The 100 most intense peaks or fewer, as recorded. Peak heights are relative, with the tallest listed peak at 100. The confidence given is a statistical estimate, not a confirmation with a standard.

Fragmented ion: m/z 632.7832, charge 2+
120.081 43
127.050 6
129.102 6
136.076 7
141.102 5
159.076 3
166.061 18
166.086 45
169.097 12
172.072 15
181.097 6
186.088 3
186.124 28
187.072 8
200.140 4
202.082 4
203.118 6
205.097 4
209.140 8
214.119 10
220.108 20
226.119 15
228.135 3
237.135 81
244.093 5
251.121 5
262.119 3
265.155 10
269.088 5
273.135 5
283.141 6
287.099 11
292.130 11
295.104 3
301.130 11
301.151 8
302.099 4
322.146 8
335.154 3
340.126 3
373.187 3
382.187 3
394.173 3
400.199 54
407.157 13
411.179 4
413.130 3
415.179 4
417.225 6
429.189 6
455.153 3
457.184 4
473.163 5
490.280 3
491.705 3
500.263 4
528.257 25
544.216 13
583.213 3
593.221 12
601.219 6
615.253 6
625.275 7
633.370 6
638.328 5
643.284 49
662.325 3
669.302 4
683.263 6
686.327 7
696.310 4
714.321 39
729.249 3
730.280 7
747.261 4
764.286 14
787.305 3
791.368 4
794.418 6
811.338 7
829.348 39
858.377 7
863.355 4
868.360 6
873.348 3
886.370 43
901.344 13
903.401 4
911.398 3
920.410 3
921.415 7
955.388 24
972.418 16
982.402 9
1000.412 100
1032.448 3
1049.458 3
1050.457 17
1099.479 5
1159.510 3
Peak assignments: 166.086 is y1 +F; 265.155 is y2 +V; 237.135 is b2 +VH; 400.199 is b3 +Y; 528.257 is b4 +Q; 643.284 is b5 +D; 322.146 is b5++; 714.321 is b6 +A; 829.348 is b7 +D; 415.179 is b7++; 886.370 is b8 +G; 1000.412 is b9 +N; 1099.479 is b10 +V; 382.187 is b3-H2O; 625.275 is b5-H2O; 696.310 is b6-H2O; 811.338 is b7-H2O; 868.360 is b8-H2O; 982.402 is b9-H2O; 491.705 is b9-H2O++; 209.140 is a2; 500.263 is a4; 686.327 is a6; 858.377 is a8; 972.418 is a9; 159.076 is internal DA-CO; 172.072 is internal GN; 186.124 is internal NV-CO; 187.072 is internal DA; 214.119 is internal NV; 244.093 is internal QD; 273.135 is internal HY-CO; 287.099 is internal DGN; 292.130 is internal YQ; 301.130 is internal HY; 302.099 is internal DAD; 407.157 is internal YQD; 429.189 is internal HYQ; 544.216 is internal HYQD; 120.081 is imm(F); 136.076 is imm(Y)
Peptide matches:
1) VHYQDADGNVF: secure, 99%
Formula: C56H77N15O19; Calculated monoisotopic mass: 1263.5520 Da; Error: -0.1 ppm; Matched intensity: 68%; Bond coverage: 9 of 10; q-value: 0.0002; Source protein: Translocon-associated protein subunit alpha (trap-1, Q95XT5); Residues: 147-157; Stretches of unproven order: V1-H2

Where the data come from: The sample was taken from Caenorhabditis elegans. The sample: strain: syp-4::ha(ie29); gfp::cosa-1(meIs8); genotype: HA-tagged SYP-4, GFP-tagged COSA-1; material: meiotic nuclei from germline; time: young adult (48 hours after L1); medium: peptone-enriched nematode growth medium with E. coli OP50; treatment: bait: anti-HA antibody (SYP-4::HA); extract: anti-HA immunoprecipitation, in-gel digestion. Protein cleavage by chymotrypsin.